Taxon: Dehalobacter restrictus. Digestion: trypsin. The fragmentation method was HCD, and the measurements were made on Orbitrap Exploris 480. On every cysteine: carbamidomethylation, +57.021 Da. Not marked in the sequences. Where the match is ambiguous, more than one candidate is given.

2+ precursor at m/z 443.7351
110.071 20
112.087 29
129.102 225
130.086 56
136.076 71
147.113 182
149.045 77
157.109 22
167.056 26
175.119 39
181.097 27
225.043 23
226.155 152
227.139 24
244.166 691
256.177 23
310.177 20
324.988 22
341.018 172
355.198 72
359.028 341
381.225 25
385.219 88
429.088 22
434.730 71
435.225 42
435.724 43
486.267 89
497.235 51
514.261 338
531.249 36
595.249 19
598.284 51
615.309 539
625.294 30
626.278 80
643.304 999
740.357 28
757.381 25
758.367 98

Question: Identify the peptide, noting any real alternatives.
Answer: RVEEEPK, probability 99%

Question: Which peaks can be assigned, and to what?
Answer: 147.113 is y1 | 244.166 is y2 | 256.177 is b2 | 385.219 is b3 | 514.261 is b4 | 643.304 is b5 | 740.357 is b6 | 129.102 is y1-H2O | 130.086 is y1-NH3 | 226.155 is y2-H2O | 227.139 is y2-NH3 | 355.198 is y3-H2O | 497.235 is b4-NH3 | 625.294 is b5-H2O | 626.278 is b5-NH3 | 486.267 is a4 | 615.309 is a5 | 434.730 is p-H2O^2 | 435.225 is p-NH3^2 | 112.087 is imm R-NH3 | 435.724 is p-NH3^2 isotope

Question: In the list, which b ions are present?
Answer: b2, b3, b4, b5 and b6.

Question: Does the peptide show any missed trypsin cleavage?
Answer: No cut occurred after R1, so the count is 1.